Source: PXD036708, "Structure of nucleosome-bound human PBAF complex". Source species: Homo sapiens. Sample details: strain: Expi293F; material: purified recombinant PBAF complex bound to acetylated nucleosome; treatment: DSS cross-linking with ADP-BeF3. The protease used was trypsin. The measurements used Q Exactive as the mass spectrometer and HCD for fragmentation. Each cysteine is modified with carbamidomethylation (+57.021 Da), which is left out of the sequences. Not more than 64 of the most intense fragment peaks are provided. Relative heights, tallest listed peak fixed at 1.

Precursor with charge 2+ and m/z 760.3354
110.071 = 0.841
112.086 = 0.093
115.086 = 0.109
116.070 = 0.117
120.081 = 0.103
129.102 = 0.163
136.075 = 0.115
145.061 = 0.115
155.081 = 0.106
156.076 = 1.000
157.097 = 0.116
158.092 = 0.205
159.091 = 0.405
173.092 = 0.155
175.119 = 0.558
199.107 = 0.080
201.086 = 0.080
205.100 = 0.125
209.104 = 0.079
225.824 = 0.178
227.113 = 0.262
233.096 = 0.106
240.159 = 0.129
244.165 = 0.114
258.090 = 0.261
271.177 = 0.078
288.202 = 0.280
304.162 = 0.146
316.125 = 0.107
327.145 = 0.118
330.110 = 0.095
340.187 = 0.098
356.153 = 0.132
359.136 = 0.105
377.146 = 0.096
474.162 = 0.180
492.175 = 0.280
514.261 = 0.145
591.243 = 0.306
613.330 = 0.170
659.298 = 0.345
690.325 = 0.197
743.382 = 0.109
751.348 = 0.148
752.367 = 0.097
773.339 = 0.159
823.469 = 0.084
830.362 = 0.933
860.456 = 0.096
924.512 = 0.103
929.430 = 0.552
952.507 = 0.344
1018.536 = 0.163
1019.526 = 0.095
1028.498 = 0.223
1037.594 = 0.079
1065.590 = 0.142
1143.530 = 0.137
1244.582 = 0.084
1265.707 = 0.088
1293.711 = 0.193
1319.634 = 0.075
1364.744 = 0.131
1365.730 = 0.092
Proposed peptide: (+43.01)-TMTDVVGNPEEER
Match probability: 0.90
Modifications: carbamylation on the N-terminus
Monoisotopic mass: 1518.6620 Da
Error: -3.8 ppm
Matched intensity: 38%
From protein: SWI/SNF-related matrix-associated actin-dependent regulator of chromatin subfamily D member 1 (SMARCD1, Q96GM5)
Protein positions: 465-477
Taxon: Homo sapiens
Neutral mass: 1518.656 Da
Explained peaks:
y1	175.119
y2	304.162
y5	659.298
y6	773.339
y7	830.362
y8	929.430
y9	1028.498
y10	1143.530
y11	1244.582
b1	145.061
b3	377.146
b4	492.175
b5	591.243
y1-NH3	158.092
b2-H2O	258.090
b3-H2O	359.136
b4-H2O	474.162
R-NH3 immonium	112.086